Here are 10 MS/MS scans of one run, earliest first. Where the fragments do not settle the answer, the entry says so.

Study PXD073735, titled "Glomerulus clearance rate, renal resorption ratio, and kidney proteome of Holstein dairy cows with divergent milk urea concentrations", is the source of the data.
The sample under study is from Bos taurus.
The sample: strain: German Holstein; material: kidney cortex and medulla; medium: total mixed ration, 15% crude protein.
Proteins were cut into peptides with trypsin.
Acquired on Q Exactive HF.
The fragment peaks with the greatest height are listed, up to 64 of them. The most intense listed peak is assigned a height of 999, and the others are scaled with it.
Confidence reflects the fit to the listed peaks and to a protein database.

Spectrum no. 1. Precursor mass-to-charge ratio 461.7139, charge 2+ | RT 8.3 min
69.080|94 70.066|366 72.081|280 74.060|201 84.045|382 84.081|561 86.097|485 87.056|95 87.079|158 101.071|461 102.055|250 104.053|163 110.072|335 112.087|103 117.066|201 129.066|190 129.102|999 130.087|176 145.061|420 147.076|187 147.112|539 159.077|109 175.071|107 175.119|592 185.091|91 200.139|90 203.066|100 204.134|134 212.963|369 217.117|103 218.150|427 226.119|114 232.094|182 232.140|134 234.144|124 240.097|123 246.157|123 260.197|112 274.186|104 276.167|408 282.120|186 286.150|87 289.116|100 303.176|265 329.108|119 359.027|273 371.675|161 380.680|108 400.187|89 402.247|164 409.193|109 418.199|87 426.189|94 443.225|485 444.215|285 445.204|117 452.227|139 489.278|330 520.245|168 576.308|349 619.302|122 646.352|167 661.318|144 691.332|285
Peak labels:
mz,ion
175.12,y1
246.16,y2
303.18,y3
402.25,y4
489.28,y5
576.31,y6
691.33,y7
418.20,y9++
145.06,b2
232.09,b3
286.15,y3-NH3
380.68,y8-H2O++
409.19,y9-H2O++
329.11,b4-H2O
117.07,a2
72.08,immonium V
112.09,immonium R-NH3
Sequence: SGSDSSVGAR
Conf.: secure, 99%
Monoisotopic mass: 921.4152 Da
Intensity explained: 26%
Precursor neutral mass: 921.413 Da

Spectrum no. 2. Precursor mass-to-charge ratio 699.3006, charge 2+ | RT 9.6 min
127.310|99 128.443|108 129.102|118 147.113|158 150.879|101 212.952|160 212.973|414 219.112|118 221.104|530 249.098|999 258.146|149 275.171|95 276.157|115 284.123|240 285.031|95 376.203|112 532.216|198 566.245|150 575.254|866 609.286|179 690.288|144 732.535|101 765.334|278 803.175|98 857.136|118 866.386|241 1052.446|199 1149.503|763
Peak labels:
mz,ion
147.11,y1
765.33,y8
866.39,y9
1052.45,y11
1149.50,y12
575.25,y12++
249.10,b2
532.22,b5
690.29,b7
129.10,y1-H2O
566.25,y12-H2O++
221.10,a2
284.12,int. PGE
Sequence: (pyro)-QHPGETGSDNSGTK
Conf.: probable, 90%
Monoisotopic mass: 1396.5855 Da
Intensity explained: 70%
Precursor neutral mass: 1396.587 Da

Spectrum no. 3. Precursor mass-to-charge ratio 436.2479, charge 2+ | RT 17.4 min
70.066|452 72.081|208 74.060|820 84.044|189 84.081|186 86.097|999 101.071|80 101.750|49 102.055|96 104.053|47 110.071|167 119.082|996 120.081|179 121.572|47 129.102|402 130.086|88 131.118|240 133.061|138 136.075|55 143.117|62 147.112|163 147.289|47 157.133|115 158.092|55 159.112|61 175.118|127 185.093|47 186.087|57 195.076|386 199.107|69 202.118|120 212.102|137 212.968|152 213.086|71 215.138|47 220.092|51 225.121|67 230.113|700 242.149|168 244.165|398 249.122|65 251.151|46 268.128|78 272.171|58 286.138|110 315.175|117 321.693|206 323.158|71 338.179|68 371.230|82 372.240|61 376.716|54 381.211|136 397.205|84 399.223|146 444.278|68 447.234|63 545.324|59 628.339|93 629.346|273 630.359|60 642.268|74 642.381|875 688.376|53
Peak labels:
mz,ion
147.11,y1
244.17,y2
444.28,y4
545.32,y5
642.38,y6
321.69,y6++
230.11,b2
129.10,y1-H2O
130.09,y1-NH3
376.72,y7-H2O++
212.10,b2-H2O
213.09,b2-NH3
74.06,a1
202.12,a2
199.11,int. PT
268.13,int. PTS-H2O
286.14,int. PTS
399.22,int. PTSL
70.07,immonium P
84.04,immonium Q-NH3
84.08,immonium K-NH3
86.10,immonium L/I
101.07,immonium Q
Sequence: TQPTSLPK
Conf.: secure, 99%
Monoisotopic mass: 870.4811 Da
Intensity explained: 56%
Precursor neutral mass: 870.481 Da

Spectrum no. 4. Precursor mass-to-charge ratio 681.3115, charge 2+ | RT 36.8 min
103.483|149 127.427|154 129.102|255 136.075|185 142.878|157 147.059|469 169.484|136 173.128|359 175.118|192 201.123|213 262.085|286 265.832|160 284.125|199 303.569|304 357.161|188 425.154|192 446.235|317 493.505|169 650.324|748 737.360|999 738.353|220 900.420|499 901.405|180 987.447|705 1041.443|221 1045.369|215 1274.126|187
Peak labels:
mz,ion
175.12,y1
446.24,y4
650.32,y6
737.36,y7
900.42,y8
987.45,y9
201.12,b2
357.16,b3-H2O
173.13,a2
262.09,int. SC(pam)
136.08,immonium Y
Sequence: LSC(pam)SYSGFSSPR
Conf.: secure, 99%
Monoisotopic mass: 1360.6082 Da
Intensity explained: 58%
Precursor neutral mass: 1360.608 Da

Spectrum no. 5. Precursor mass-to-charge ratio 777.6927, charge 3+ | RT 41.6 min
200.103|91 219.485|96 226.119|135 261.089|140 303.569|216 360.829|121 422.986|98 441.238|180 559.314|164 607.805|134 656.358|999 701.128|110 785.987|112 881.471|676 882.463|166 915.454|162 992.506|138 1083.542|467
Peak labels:
mz,ion
656.36,y6
881.47,y8
441.24,y8++
261.09,b2
992.51,y9-NH3
200.10,int. AQ
226.12,int. QP
Sequence: MESSDIETETAQQPQPPSVEK
Conf.: uncertain, 60%
Runners-up: other - uncertain, 40%
Precursor neutral mass: 2330.056 Da

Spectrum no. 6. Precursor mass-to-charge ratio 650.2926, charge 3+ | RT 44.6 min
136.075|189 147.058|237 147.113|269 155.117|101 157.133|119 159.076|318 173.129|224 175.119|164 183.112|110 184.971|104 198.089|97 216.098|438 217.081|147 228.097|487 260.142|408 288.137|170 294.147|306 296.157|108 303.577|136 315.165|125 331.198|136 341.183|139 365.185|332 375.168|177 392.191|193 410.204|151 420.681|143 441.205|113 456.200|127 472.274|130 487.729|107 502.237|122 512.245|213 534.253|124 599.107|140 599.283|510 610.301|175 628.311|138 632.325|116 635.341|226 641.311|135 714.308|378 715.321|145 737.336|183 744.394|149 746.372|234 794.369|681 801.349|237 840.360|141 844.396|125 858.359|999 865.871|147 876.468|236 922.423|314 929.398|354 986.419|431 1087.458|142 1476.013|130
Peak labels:
mz,ion
147.11,y1
294.15,y2
365.19,y3
512.25,y4
599.28,y5
714.31,y6
801.35,y7
858.36,y8
929.40,y9
986.42,y10
1087.46,y11
159.08,b2
794.37,y8-CH4SO
840.36,y8-H2O
420.68,y8-H2O++
456.20,y9-H2O++
922.42,y10-CH4SO
228.10,b3-H2O
341.18,b4-H2O
628.31,b6-H2O
844.40,b8-H2O
216.10,int. AGS
217.08,int. SE
260.14,int. IC(pam)-CO
288.14,int. IC(pam)
375.17,int. SIC(pam)
Sequence: ASSIC(pam)ISETGAGSDSFAM(ox)K
Conf.: secure, 99%
Monoisotopic mass: 1947.8554 Da
Intensity explained: 63%
Precursor neutral mass: 1947.856 Da

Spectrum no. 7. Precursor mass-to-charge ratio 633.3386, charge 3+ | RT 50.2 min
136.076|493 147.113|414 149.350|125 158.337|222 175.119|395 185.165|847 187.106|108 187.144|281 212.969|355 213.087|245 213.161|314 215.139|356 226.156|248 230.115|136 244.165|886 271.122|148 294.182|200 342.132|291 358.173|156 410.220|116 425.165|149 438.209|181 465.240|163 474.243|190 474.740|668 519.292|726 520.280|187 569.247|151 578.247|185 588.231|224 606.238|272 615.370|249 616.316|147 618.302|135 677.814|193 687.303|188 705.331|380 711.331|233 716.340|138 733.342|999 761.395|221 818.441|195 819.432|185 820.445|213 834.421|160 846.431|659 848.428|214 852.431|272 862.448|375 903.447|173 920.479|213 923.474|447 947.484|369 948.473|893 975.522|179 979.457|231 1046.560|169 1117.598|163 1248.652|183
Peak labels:
mz,ion
147.11,y1
294.18,y2
519.29,y4
761.40,y6
862.45,y7
975.52,y8
1046.56,y9
1117.60,y10
1248.65,y11
213.16,b2
852.43,b9
923.47,b10
616.32,y5-NH3
834.42,b9-H2O
185.17,a2
230.12,int. GAT
Sequence: VLGATHAMAALTQNPQFK
Conf.: secure, 99%
Monoisotopic mass: 1896.9880 Da
Intensity explained: 28%
Precursor neutral mass: 1896.994 Da

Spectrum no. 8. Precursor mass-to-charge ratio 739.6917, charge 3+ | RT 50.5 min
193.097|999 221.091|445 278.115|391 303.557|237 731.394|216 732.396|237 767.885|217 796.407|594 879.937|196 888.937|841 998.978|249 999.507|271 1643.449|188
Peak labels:
mz,ion
731.39,y7
767.89,y15++
796.41,y16++
888.94,y18++
998.98,y20++
221.09,b2
278.12,b3
879.94,y18-H2O++
193.10,a2
Sequence: GYGYGQGAGTLSMDKGESLGIR
Conf.: probable, 90%
Monoisotopic mass: 2216.0532 Da
Intensity explained: 82%
Precursor neutral mass: 2216.053 Da

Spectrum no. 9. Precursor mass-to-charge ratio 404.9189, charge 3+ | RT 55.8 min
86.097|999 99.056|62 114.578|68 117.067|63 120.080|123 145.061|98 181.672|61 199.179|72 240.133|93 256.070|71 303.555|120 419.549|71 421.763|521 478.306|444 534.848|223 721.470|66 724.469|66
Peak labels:
mz,ion
421.76,y7++
478.31,y8++
534.85,y9++
145.06,b2
240.13,b3-H2O
117.07,a2
86.10,immonium L/I
Sequence: GSLITSLLRPR
Conf.: probable, 90%
Monoisotopic mass: 1211.7350 Da
Intensity explained: 76%
Precursor neutral mass: 1211.735 Da

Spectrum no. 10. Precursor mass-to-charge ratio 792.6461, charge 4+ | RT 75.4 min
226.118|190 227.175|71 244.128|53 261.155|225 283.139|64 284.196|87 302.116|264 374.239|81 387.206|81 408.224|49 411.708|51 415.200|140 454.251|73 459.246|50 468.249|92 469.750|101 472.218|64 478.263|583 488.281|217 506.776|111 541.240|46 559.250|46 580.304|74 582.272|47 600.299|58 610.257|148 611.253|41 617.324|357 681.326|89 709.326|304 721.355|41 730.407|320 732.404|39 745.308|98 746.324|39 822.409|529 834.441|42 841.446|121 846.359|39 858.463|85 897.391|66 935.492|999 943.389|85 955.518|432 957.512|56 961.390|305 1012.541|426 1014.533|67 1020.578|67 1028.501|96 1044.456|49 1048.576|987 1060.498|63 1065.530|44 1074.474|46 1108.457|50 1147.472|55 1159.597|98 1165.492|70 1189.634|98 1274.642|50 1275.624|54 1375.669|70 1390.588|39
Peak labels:
mz,ion
261.16,y2
374.24,y3
488.28,y4
617.32,y5
730.41,y6
858.46,y7
955.52,y8
478.26,y8++
1012.54,y9
506.78,y9++
1159.60,y10
580.30,y10++
1274.64,y11
1375.67,y12
1060.50,y20++
610.26,b7
709.33,b8
822.41,b9
411.71,b9++
935.49,b10
468.25,b10++
1048.58,b11
244.13,y2-NH3
600.30,y5-NH3
841.45,y7-NH3
469.75,y8-NH3++
1028.50,y20-CH4SO++
459.25,b10-H2O++
681.33,a8
1020.58,a11
226.12,int. PQ
227.18,int. LL
283.14,int. GPQ
284.20,int. AVL
302.12,int. PGM(ox)
415.20,int. LPGM(ox)
472.22,int. PGM(ox)LG
559.25,int. PGM(ox)LGS
Sequence: TGGGEHAVLLLPGM(ox)LGSGETDFGPQIENLNK
Conf.: secure, 99%
Monoisotopic mass: 3166.5605 Da
Intensity explained: 82%
Precursor neutral mass: 3166.555 Da